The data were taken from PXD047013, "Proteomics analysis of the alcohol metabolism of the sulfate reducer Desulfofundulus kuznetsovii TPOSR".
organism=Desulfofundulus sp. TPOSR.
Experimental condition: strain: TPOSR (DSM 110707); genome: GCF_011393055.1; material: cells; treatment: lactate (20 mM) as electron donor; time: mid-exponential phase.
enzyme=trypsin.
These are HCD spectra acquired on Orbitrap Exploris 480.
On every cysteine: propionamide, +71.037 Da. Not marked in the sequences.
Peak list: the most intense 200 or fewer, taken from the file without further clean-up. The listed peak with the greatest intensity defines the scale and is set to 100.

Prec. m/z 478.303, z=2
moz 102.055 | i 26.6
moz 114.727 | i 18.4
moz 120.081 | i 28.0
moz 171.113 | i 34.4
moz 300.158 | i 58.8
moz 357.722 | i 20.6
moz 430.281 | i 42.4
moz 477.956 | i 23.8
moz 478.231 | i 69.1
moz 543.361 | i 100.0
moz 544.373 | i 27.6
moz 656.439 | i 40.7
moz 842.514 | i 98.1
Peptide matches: {"LGEILALAR": "99%"}
Monoisotopic mass: 954.5862 Da | Intensity explained: 68% | Cleavages seen: 5 of 8 | From protein: Mini-ribonuclease 3 (mrnC, A0A1M6G3L5) | Position in protein: 123-131
Peaks accounted for:
- 102.055: Imm-E
- 171.113: b_2
- 300.158: b_3
- 430.281: y_4
- 543.361: y_5
- 656.439: y_6
- 842.514: y_8